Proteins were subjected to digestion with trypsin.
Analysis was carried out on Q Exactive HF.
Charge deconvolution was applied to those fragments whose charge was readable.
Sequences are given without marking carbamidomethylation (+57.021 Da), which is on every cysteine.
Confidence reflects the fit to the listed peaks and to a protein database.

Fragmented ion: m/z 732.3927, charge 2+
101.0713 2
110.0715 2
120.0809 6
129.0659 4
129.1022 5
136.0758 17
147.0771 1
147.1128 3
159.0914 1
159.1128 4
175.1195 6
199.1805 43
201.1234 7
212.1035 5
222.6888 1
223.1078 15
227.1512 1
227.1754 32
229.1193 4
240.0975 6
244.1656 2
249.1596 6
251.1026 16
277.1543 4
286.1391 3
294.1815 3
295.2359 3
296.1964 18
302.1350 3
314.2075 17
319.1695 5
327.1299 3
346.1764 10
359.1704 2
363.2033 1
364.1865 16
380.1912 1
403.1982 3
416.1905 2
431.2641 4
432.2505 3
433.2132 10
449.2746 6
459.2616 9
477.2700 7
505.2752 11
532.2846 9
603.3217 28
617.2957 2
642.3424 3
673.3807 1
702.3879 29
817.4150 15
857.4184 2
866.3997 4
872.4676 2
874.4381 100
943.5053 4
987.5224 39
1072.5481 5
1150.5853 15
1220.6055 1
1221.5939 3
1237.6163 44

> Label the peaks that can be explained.
y1 at 175.1195; y3 at 319.1695; y4 at 433.2132; y5 at 532.2846; y6 at 603.3217; y7 at 702.3879; y8 at 817.4150; y9 at 874.4381; y10 at 987.5224; y11 at 1150.5853; y12 at 1237.6163; b2 at 227.1754; b3 at 314.2075; b4 at 477.2700; y4-NH3 at 416.1905; y9-NH3 at 857.4184; b3-H2O at 296.1964; b4-H2O at 459.2616; a2 at 199.1805; a4 at 449.2746; internal LS at 201.1234; internal SY-CO at 223.1078; internal YL-CO at 249.1596; internal SY at 251.1026; internal YL at 277.1543; internal LGD at 286.1391; internal LSY-H2O at 346.1764; internal LSY at 364.1865; imm(Y) at 136.0758

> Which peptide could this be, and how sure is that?
LLSYLGDVAVNGSR (prob. 99%)

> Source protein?
Pyruvate carboxylase (BJF96_g10125, A0AA45AGV3), residues 502 to 515; it is shared, with other genes numbering 1.

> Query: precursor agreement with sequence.
That is an error of -4.9 ppm, since the calculated m/z is 732.3963.